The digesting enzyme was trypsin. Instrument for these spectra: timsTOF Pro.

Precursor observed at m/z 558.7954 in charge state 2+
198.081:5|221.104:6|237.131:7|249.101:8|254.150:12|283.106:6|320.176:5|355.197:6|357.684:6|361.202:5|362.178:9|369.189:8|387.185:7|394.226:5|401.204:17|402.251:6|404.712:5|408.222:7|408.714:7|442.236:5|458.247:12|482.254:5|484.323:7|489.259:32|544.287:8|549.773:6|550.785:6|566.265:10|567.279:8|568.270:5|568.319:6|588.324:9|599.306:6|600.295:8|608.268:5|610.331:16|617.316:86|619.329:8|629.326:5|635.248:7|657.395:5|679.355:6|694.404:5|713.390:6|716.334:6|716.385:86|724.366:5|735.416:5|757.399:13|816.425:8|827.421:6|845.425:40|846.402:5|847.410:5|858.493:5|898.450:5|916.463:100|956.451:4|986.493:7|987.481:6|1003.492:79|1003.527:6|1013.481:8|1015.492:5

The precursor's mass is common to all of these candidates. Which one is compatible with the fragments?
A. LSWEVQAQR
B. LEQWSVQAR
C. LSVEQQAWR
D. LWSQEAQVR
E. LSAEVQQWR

Select E (LSAEVQQWR). Ion matches (b and y): 2 for A, 1 for B, 3 for C, 2 for D and 8 for E.

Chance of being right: 99%
Labelled peaks:
254.150,b3-H2O
361.202,y2
387.185,int(SAEV)
401.204,b4
489.259,y3
599.306,y4-H2O
600.295,y4-NH3
617.316,y4
716.385,y5
827.421,y6-H2O
845.425,y6
898.450,y7-H2O
916.463,y7
1003.492,y8